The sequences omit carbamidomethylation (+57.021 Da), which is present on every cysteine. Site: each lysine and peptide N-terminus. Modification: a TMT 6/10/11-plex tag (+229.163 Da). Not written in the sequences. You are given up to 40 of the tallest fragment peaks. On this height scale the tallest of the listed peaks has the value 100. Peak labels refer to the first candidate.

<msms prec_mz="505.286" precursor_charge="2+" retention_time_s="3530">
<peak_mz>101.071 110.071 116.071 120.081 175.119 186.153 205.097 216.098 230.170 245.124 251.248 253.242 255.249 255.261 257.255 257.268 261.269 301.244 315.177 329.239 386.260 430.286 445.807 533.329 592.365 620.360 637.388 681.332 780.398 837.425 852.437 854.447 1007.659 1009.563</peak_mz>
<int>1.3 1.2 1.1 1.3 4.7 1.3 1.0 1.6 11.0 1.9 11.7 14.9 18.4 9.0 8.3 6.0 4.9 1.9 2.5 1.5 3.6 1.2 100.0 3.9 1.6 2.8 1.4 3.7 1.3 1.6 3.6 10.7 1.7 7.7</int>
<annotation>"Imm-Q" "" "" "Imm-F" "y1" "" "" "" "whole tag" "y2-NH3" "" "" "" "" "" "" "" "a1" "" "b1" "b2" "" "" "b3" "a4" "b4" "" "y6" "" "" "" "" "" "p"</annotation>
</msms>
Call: VGFSQSR, probability 0.90
Mods: only the fixed ones
Calculated monoisotopic mass: 1008.5555 Da
Organism: Cyprinodon variegatus
Order not fixed by the main ion series: Q5-S6

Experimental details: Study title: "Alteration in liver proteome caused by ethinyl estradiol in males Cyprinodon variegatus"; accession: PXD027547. The sample is from Cyprinodon variegatus. Conditions of this sample: run type: fraction series; material: liver; sex: male; TMT mix: 5 ethinyl estradiol 100 ng/L pools and 5 solvent control (DMSO) pools; time: 7 days exposure. Digestion: trypsin. Note that the instrument was LTQ Orbitrap Elite.